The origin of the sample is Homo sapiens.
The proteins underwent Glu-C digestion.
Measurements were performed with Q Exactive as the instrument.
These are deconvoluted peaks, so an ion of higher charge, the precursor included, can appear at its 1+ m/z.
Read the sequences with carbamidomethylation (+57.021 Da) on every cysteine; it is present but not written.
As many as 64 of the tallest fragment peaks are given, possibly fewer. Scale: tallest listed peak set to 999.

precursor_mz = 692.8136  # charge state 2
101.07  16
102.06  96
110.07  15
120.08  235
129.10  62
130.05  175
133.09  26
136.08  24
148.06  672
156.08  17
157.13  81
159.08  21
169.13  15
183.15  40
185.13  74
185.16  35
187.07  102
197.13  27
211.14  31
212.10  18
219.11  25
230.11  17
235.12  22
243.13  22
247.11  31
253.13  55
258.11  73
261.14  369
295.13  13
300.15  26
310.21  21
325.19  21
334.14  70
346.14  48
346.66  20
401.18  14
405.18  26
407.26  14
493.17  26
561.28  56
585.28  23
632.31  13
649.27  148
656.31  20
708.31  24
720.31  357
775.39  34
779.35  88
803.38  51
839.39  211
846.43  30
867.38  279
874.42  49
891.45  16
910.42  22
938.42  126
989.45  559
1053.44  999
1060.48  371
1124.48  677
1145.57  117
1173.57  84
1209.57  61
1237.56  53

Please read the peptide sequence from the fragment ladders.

Converting the precursor at m/z 692.8136 (2+) to neutral mass gives 1383.613 Da.

Take a proton (1.007) as the start and read the b series from the N-terminus:
b(n) 346.14: +345.13 = a stretch of undetermined residues
b(n) 493.17: +147.03 = M(+15.99)
b(n) 649.27: +156.10 = R
b(n) 720.31: +71.04 = A
b(n) 867.38: +147.07 = F
b(n) 938.42: +71.04 = A
b(n) 1053.44: +115.02 = D
b(n) 1124.48: +71.04 = A
b(n) 1237.56: +113.08 = L/I
Subtracting water and the last b ion from MH+: 129.05 = E

Together the steps give [gap 345.13]M[Oxidation]RAFADALE, with each open stretch written as its mass. Mass does not tell L from I, so L stands for either.

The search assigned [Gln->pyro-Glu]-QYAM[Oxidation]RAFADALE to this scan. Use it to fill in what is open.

345.13 Da is [Gln->pyro-Glu]-QYA, whose residues add up to 345.132.
The peptide's calculated mass is 1383.613 Da.

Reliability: 0.99
Marked peaks: {"148.06": "y1", "261.14": "y2", "346.14": "b3", "493.17": "b4", "649.27": "b5", "720.31": "b6", "867.38": "b7", "938.42": "b8", "1053.44": "b9", "1124.48": "b10", "1237.56": "b11", "130.05": "y1-H2O", "243.13": "y2-H2O", "585.28": "b5-CH4SO", "656.31": "b6-CH4SO", "803.38": "b7-CH4SO", "874.42": "b8-CH4SO", "989.45": "b9-CH4SO", "1060.48": "b10-CH4SO", "1173.57": "b11-CH4SO", "247.11": "a2", "839.39": "a7", "910.42": "a8", "1209.57": "a11", "157.13": "internal AL-CO", "159.08": "internal AD-CO", "185.13": "internal AL", "187.07": "internal AD", "219.11": "internal AF", "258.11": "internal ADA", "300.15": "internal DAL", "334.14": "internal FAD", "405.18": "internal AFAD", "101.07": "imm(Q)", "102.06": "imm(E)", "120.08": "imm(F)", "136.08": "imm(Y)"}